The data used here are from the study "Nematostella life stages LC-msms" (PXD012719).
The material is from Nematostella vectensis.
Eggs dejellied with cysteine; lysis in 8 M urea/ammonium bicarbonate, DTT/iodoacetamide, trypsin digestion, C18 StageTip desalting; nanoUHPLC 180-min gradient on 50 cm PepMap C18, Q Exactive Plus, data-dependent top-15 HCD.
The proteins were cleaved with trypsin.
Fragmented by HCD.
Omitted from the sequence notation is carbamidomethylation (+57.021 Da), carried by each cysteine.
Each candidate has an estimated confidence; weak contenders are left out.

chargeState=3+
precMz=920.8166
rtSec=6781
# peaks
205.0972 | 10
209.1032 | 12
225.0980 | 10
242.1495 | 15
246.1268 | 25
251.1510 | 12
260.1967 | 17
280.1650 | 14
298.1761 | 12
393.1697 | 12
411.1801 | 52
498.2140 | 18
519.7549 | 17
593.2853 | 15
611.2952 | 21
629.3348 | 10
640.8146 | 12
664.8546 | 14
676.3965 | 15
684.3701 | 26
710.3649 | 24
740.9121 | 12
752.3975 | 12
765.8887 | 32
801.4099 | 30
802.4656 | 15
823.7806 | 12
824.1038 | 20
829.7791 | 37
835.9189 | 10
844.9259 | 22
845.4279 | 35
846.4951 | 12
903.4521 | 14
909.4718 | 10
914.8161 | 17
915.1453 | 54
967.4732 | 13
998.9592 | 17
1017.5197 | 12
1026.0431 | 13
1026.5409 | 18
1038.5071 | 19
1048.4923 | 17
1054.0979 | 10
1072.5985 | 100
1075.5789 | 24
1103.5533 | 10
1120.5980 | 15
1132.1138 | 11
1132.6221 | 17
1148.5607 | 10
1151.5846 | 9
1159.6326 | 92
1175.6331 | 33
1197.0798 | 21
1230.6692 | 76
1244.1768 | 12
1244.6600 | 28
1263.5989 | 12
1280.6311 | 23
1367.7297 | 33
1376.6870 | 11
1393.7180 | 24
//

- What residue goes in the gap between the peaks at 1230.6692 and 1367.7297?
  The separation is 137.0605, consistent with histidine (H) at residue mass 137.0589.

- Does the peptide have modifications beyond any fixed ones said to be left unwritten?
  No, none to report.

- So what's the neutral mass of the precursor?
  With 1.00728 as the proton mass, (m/z − 1.00728) × 3 = 2759.428 Da.

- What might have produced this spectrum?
  CLHSLVQEALELHASPEAVSLISTR
Est. probability: 99%

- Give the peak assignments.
  y6 = 676.3965; y8 = 846.4951; y10 = 1072.5985; y11 = 1159.6326; y12 = 1230.6692; y13 = 1367.7297; y13^2 = 684.3701; y14^2 = 740.9121; y19^2 = 1026.0431; y20^2 = 1075.5789; y21^2 = 1132.1138; y22^2 = 1175.6331; y23^2 = 1244.1768; y23^3 = 829.7791; b3 = 411.1801; b4 = 498.2140; b5 = 611.2952; b6 = 710.3649; b8 = 967.4732; b9 = 1038.5071; b9^2 = 519.7549; b10 = 1151.5846; b11 = 1280.6311; b11^2 = 640.8146; b12 = 1393.7180; b13^2 = 765.8887; b14^2 = 801.4099; b15^2 = 844.9259; y19-17^2 = 1017.5197; b3-18 = 393.1697; b5-18 = 593.2853; b11-17 = 1263.5989; b12-17 = 1376.6870; b15-18^2 = 835.9189; a2 = 246.1268; precursor-18^3 = 914.8161; precursor-17^3 = 915.1453; int(HA) = 209.1032; int(HS) = 225.0980; int(LH) = 251.1510; b15^2 isotope = 845.4279; y19^2 isotope = 1026.5409; y21^2 isotope = 1132.6221